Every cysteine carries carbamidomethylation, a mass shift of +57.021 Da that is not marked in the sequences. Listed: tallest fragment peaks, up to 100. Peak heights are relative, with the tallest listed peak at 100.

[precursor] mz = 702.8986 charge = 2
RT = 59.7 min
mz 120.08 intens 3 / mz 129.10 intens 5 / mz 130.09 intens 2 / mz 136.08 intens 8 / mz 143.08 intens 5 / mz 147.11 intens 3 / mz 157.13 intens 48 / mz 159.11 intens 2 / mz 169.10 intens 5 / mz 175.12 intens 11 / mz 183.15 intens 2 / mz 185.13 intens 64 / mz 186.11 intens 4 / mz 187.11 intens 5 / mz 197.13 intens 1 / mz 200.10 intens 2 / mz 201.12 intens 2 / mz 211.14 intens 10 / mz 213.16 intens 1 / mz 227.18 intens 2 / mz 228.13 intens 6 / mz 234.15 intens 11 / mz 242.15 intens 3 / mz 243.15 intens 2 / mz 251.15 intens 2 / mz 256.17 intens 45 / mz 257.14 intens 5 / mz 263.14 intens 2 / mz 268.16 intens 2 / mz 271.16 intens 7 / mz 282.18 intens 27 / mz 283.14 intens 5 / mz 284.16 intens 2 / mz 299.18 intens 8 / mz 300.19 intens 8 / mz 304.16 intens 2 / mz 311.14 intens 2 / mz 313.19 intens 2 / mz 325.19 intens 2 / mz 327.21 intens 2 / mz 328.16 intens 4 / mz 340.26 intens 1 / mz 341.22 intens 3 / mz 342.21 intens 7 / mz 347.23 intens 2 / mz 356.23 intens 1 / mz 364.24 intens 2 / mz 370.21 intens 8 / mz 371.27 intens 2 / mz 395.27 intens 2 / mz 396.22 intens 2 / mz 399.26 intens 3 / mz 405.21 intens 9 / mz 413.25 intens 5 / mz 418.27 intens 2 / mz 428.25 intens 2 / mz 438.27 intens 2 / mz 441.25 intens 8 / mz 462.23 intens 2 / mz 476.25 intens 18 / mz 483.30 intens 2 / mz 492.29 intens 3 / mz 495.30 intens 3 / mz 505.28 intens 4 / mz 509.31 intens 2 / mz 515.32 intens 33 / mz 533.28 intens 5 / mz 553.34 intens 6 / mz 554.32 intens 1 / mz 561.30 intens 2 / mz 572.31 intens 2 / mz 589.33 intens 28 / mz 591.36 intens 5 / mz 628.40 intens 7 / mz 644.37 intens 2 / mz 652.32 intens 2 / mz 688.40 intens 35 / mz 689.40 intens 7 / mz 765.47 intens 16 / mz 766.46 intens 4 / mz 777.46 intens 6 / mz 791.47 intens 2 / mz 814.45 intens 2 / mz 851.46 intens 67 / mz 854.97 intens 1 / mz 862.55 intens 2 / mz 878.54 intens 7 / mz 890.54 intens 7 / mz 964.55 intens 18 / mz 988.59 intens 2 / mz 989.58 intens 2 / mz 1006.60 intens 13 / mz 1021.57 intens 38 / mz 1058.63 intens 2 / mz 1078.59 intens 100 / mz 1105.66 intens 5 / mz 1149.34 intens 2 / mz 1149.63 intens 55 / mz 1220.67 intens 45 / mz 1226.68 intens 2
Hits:
1. ALAAGGLYVLATER (confident)
Precursor mass error: +3.8 ppm; Protein: Protein translocase subunit SecA (secA, Q57AV4); Position in protein: 544-557; Organism: Brucella abortus; Neutral mass: 1403.783 Da
Peak labels: immonium Y 136.08; int(AA) 143.08; a2 157.13; y1 175.12; b2 185.13; int(AAG) 200.10; int(VL) 213.16; int(GGL) 228.13; b3 256.17; int(YV) 263.14; y2 304.16; int(LAAG) 313.19; b4 327.21; y3 405.21; a6 413.25; b6 441.25; y4 476.25; y5-NH3 572.31; y5 589.33; y6 688.40; y7 851.46; y8 964.55; y9 1021.57; y10 1078.59; y11 1149.63; y12 1220.67
Likely also present: VSLVQIHLPALSK/2 at m/z 702.93, with y1 147.11; b2 187.11; y2 234.15; b3 300.19; y3 347.23; b4 399.26; y4 418.27; y5 515.32; y6 628.40; y7 765.47; b7 777.46; y8 878.54; y9 1006.60

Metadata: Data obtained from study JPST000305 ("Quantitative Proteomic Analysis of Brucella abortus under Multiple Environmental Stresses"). The sample was prepared from Brucella abortus. Sample details: strain: 104-M; material: cells. Digested with trypsin. Measured on Q Exactive.